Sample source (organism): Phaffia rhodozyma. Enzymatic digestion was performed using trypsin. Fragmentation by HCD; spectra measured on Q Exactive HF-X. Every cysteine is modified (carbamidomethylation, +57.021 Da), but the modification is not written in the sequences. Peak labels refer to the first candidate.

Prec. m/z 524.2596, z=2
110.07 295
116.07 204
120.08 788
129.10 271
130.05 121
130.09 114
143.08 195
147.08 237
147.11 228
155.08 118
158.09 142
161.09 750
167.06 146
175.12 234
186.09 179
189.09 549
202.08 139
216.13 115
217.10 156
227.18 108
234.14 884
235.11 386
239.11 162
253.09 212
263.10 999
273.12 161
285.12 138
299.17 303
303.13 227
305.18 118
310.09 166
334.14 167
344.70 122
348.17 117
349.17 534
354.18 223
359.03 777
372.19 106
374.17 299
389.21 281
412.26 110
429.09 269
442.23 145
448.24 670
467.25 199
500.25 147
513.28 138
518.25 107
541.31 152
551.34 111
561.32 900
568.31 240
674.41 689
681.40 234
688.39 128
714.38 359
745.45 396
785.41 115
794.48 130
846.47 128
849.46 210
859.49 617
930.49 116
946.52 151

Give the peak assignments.
y1 at 147.08, y2 at 389.21, y3 at 518.25, y5 at 714.38, y6 at 785.41, b2 at 263.10, b3 at 334.14, y1-NH3 at 130.05, y2-NH3 at 372.19, y3-H2O at 500.25, a2 at 235.11, internal PVEK[+114.0429] at 568.31, imm. F at 120.08

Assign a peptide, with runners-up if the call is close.
FDAPVEK[+114.0429]Q
Estimated confidence: firm

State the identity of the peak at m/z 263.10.
m/z 263.10 is due to b2, that is, the first 2 residues (FD), charge 1+.

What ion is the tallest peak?
The peak at m/z 263.10 is assigned to b2, which represents the first 2 residues (FD), charge 1+.